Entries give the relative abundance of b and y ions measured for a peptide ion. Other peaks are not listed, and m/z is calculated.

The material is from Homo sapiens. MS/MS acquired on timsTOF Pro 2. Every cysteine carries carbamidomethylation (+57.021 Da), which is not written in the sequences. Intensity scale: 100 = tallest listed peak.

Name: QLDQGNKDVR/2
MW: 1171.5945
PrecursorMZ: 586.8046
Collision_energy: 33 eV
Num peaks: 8
242.150 33 b2
274.187 100 y2
357.177 75 b3
389.214 49 y3
517.309 36 y4
631.352 29 y5
688.374 52 y6
931.459 55 y8

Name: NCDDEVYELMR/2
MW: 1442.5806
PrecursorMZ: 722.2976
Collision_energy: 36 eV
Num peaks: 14
275.081 42 b2
306.159 47 y2
390.108 27 b3
419.243 52 y3
505.135 55 b4
548.286 100 y4
634.177 27 b5
711.349 78 y5
733.246 17 b6
810.418 44 y6
939.460 34 y7
1054.487 17 y8
1169.514 48 y9
1329.545 20 y10

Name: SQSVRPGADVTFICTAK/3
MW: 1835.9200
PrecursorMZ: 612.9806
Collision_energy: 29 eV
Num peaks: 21
303.130 50 b3
479.228 20 y4
549.781 35 b11++
558.299 52 b5
592.312 53 y5
623.315 39 b12++
640.321 35 y12++
712.374 19 b7
718.372 41 y13++
739.381 65 y6
767.906 39 y14++
783.411 25 b8
811.422 100 y15++
840.428 66 y7
875.451 35 y16++
898.438 73 b9
939.497 50 y8
997.506 42 b10
1098.554 9 b11
1182.582 9 y11
1279.635 9 y12

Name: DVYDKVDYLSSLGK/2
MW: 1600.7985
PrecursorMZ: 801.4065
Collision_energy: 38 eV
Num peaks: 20
215.103 20 b2
378.166 24 b3
404.250 13 y4
491.282 100 y5
493.193 17 b4
604.366 22 y6
621.288 35 b5
720.356 33 b6
767.430 43 y7
835.383 31 b7
882.457 56 y8
981.525 36 y9
998.447 15 b8
1109.620 12 y10
1111.531 22 b9
1198.563 12 b10
1224.647 20 y11
1387.710 7 y12
1398.679 12 b12
1455.700 14 b13